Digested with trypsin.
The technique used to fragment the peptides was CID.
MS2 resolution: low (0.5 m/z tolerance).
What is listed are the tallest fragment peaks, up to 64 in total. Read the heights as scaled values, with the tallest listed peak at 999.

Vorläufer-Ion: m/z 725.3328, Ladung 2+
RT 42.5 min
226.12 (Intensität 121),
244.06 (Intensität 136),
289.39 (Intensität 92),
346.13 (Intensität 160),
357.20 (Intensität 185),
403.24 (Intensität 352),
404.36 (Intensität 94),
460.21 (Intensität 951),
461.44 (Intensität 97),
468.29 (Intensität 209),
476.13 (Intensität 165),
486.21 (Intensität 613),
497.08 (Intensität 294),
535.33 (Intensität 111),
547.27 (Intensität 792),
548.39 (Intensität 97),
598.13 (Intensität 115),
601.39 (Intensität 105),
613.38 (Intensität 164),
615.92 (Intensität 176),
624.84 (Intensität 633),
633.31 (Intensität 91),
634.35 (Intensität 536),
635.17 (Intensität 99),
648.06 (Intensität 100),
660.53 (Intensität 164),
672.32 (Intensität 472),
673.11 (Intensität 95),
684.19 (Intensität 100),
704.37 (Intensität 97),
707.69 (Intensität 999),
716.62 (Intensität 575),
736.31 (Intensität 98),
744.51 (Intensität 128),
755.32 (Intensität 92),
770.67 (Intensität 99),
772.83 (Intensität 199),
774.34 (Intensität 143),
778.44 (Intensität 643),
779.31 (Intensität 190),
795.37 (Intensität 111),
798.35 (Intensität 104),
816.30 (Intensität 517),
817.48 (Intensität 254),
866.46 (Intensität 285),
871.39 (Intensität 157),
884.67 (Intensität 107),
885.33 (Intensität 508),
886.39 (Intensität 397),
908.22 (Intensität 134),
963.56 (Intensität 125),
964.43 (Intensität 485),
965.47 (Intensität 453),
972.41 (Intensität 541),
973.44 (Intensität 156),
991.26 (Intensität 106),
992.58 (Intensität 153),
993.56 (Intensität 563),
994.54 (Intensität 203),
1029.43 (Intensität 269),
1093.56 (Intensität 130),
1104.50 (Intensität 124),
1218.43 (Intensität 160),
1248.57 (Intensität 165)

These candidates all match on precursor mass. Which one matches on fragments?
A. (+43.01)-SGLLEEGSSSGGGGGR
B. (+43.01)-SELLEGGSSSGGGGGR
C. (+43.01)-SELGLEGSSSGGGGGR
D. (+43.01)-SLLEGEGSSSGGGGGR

D: (+43.01)-SLLEGEGSSSGGGGGR. The b and y ion matches total 12 for A, 14 for B, 12 for C and 17 for D.

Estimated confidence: high
Ions assigned:
226.12 → b2-H2O
244.06 → b2
346.13 → y4
357.20 → b3
403.24 → y5
404.36 → y5 13C
460.21 → y6
468.29 → b4-H2O
486.21 → b4
547.27 → y7
548.39 → y7 13C
634.35 → y8
635.17 → y8 13C
660.53 → y15²⁺
672.32 → b6
716.62 → parent-H2O²⁺
778.44 → y10
779.31 → y10 13C
798.35 → b8-H2O
816.30 → b8
817.48 → b8 13C
964.43 → y12
972.41 → b10-H2O
973.44 → b10-H2O 13C
1029.43 → b11-H2O
1093.56 → y13
1104.50 → b12
1218.43 → b14